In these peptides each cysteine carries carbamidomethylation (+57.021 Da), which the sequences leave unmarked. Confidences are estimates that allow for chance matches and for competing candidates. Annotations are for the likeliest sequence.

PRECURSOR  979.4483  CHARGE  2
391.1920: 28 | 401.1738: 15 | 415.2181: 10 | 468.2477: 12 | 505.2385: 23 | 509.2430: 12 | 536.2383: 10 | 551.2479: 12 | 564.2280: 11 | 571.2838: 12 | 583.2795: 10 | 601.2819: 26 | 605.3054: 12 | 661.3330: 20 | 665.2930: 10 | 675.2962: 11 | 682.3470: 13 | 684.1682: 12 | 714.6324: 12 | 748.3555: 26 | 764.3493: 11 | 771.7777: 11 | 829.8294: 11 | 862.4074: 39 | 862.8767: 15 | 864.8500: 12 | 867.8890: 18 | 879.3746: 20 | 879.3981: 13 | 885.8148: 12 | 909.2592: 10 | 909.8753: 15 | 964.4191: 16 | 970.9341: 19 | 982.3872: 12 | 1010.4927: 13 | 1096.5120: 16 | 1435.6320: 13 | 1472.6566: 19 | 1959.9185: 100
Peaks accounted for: 391.1920: y(3)+ +DTR | 505.2385: y(4)+ +N | 661.3330: y(6)+ +GV | 748.3555: y(7)+ +S | 862.4074: y(8)+ +N | 1472.6566: y(13)+ | 879.3981: y(16)++ +VDA | 415.2181: b(4)+ | 601.2819: b(6)+ +AD | 764.3493: b(7)+ +Y | 1096.5120: b(10)+ +GQF | 468.2477: b(5)-H2O+ | 583.2795: b(6)-H2O+ | 1435.6320: b(14)-H2O+ | 970.9341: precursor-NH3++
Top candidate: TVVDADYGQFNSGVNDTR (99%)
Formula: C82H124N24O32 | Calculated mass: 1956.8813 Da | Error: +0.4 ppm | Share of listed intensity explained: 41% | Bonds covered: 10 of 17 | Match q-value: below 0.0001 | From protein: Heavy metal efflux pump, CzcA family (Fjoh_3933, A5FCY3) | Location: 1111-1128 | Taxon: Flavobacterium johnsoniae | Stretches of unproven order: T1-V2, V3-D4, G8-F10, G13-V14, D16-R18

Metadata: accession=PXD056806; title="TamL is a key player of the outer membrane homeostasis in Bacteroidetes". The sample derives from Flavobacterium johnsoniae. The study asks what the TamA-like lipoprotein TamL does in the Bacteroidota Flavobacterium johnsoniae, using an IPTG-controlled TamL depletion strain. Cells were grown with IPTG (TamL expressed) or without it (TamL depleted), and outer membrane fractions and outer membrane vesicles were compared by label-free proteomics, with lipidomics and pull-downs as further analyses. Recorded for this sample: medium: CYE medium. Protease for the digest: trypsin. Acquisition instrument: timsTOF Pro.